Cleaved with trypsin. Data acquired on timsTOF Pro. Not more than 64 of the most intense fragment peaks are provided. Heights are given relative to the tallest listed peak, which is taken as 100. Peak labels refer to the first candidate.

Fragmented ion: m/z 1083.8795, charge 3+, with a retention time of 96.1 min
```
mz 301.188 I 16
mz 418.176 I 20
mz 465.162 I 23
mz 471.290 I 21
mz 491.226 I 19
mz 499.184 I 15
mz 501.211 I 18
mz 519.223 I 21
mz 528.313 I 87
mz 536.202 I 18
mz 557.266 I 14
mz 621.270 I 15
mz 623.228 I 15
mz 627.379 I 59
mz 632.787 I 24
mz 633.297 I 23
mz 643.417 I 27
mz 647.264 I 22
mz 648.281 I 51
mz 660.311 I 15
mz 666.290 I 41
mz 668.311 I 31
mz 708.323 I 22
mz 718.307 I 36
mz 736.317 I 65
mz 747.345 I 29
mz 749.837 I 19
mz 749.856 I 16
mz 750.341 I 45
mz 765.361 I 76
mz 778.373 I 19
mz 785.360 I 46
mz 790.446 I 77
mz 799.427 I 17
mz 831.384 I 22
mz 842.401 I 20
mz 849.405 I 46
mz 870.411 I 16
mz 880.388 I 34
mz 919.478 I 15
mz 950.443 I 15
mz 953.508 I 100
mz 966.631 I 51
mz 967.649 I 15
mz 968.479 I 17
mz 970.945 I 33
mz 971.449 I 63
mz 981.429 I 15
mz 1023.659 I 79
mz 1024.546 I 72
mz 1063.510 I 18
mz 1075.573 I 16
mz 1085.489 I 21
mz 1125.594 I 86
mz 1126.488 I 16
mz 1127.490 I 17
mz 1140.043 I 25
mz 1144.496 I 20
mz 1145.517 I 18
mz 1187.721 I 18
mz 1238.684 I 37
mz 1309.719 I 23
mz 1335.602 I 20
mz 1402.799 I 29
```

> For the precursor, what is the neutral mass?
The expression (m/z − 1.00728) × 3 evaluates to 3248.617 Da.

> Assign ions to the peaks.
y3 +GPK 301.188 | y5 +GI 471.290 | y6 +G 528.313 | y7 +V 627.379 | y8 +Y 790.446 | y9 +Y 953.508 | y10 +A 1024.546 | y11 +T 1125.594 | y12 +L 1238.684 | y13 +A 1309.719 | b4 465.162 | b5 +A 536.202 | b6 +S 623.228 | b7 +I 736.317 | b8 +L 849.405 | b9 +T 950.443 | b13 1335.602 | b7-H2O 718.307 | b8-H2O 831.384 | a7 708.323

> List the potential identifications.
YGEDASILTENAAYALGNSALTAYYVGGIGPK
Probability: 95%

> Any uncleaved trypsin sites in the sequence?
No missed cleavages.

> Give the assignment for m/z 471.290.
The signal at m/z 471.290 is annotated y5: the last 5 residues (GIGPK), charge 1+.

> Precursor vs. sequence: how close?
Calc. m/z 1083.8699, error +8.9 ppm.